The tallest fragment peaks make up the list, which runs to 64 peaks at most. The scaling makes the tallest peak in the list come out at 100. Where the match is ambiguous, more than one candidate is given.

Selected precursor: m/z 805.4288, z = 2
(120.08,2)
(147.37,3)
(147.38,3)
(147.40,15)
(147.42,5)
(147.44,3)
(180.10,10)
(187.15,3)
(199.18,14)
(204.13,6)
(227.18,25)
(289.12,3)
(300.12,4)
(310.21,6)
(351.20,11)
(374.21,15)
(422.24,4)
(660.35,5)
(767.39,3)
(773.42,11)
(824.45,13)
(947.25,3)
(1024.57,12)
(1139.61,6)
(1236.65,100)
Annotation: 204.13 y(2) | 351.20 y(3) | 422.24 y(4) | 824.45 y(8) | 1024.57 y(10) | 1139.61 y(11) | 1236.65 y(12) | 227.18 b(2) | 374.21 b(3) | 310.21 b(3)-CH4SO | 199.18 a(2) | 300.12 internal PDS | 120.08 imm F
Peptide: LLM[+15.9949]PDSLSTLTAFGK
Probability: 0.99
Not ruled out: none
PTMs: oxidation on M3 | Molecular formula: C72H120N16O23S | Calculated monoisotopic mass: 1608.8433 Da | Precursor mass error: -0.2 ppm | Intensity explained: 76% | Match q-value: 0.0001 | From protein: WD repeat-containing protein 36 (LOC113496757, A0A7E5VUR8) | Location: 757-771 | Taxon: Trichoplusia ni

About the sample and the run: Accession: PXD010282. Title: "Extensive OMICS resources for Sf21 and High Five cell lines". The study's record names Spodoptera frugiperda and Trichoplusia ni. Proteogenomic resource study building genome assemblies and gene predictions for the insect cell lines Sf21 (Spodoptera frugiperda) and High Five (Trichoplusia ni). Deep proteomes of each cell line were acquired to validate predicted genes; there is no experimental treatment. Experimental condition: strain: High Five; material: cells; extract: tryptic peptides, high pH reversed-phase prefractionated; method: MaxQuant Andromeda peak list, HCD FTMS. The sample was digested using trypsin. Charge deconvolution was applied to those fragments whose charge was readable.